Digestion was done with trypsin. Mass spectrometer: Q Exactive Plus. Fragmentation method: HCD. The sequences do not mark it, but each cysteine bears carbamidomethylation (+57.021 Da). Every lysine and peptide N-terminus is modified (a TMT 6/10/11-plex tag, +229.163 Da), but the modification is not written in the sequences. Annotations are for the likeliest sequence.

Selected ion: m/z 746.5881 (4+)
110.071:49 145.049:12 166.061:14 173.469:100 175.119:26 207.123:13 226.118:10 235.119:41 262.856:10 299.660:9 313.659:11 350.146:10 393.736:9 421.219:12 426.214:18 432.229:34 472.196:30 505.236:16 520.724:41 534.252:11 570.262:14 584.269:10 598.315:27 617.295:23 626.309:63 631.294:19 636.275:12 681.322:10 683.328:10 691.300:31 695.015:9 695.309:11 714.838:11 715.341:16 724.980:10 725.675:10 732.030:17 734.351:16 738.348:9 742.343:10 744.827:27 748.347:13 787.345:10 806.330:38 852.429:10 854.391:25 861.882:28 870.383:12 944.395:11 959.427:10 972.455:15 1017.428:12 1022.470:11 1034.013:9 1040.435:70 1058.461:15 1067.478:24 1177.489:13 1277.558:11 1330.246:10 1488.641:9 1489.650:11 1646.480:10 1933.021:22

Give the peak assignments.
110.071 immonium H
175.119 y1+
207.123 int. HP-CO
226.118 int. PQ
235.119 int. HP
313.659 b4++
350.146 int. HPD
426.214 b6++
432.229 b2+
472.196 y8++
505.236 y4+
520.724 y9++
534.252 b8++
598.315 a4+
626.309 b4+
631.294 b10++
636.275 int. PQTN(deam)GH
683.328 int. PHPDVH
691.300 y6+
744.827 y13++
748.347 b12++
806.330 y7+
854.391 b14++
861.882 y15++
972.455 b16++
1040.435 y9+
1177.489 y10+
1488.641 y13+
1489.650 y13+ iso1

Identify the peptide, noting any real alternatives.
* SN(deam)GHPQTN(deam)GHPHPDVHPHDADNTDR, 95%

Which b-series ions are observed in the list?
b2, b4, b6, b8, b10, b12, b14 and b16.

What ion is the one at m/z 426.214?
m/z 426.214 is identified as b6++, representing the first 6 residues (SNGHPQ), charge 2+.

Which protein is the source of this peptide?
Putative metal ion transmembrane transporter protein (CTHT_0069480, G0SHC0, Chaetomium thermophilum), residues 183 to 207.

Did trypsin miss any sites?
Count: 0.